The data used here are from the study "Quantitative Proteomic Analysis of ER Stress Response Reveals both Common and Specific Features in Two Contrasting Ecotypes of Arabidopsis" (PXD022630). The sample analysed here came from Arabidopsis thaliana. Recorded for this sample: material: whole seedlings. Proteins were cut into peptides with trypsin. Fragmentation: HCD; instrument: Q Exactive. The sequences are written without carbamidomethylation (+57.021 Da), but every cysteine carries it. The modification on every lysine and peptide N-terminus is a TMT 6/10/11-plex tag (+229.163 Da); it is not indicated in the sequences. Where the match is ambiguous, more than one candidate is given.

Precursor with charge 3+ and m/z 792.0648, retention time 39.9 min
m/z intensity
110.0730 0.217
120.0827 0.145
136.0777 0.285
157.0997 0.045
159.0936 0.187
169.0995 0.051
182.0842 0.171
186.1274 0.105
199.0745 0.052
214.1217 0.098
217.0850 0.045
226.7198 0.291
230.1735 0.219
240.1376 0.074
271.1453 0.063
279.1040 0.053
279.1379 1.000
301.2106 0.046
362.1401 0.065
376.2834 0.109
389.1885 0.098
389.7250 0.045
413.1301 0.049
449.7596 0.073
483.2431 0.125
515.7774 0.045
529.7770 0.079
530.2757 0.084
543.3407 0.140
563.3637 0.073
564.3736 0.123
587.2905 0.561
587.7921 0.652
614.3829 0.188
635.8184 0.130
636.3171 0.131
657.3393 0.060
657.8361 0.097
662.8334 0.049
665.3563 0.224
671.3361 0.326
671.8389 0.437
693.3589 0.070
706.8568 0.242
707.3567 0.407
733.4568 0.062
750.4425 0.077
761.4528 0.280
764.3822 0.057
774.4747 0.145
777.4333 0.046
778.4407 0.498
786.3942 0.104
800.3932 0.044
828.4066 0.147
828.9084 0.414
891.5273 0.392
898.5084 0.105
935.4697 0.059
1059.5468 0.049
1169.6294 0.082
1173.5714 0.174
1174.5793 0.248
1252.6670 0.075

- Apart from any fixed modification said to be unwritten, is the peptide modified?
  Negative.

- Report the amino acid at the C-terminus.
  Y, tyrosine.

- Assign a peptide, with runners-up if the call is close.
    ALEAFHCDPAAWGVNVQPY (0.99)

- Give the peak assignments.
  imm. H = 110.07; imm. F = 120.08; imm. Y = 136.08; int GV = 157.10; imm. W = 159.09; int PA = 169.10; y1 = 182.08; int VN-CO = 186.13; int VN = 214.12; tag ion = 230.17; int PAA = 240.14; int GVN = 271.15; y2 = 279.14; b1 = 301.21; y3-H2O = 389.19; int HCD = 413.13; b6++ = 449.76; int PAAWG = 483.24; b7++ = 529.78; b7++ M+1 = 530.28; b3 = 543.34; b8++ = 587.29; b8++ M+1 = 587.79; b4 = 614.38; b9++ = 635.82; b9++ M+1 = 636.32; b10++ = 671.34; b10++ M+1 = 671.84; b11++ = 706.86; b11++ M+1 = 707.36; a5 = 733.46; b5 = 761.45; prec-NH3+++ = 786.39; b13++ = 828.41; b6 = 898.51; b8 = 1173.57; b8 M+1 = 1174.58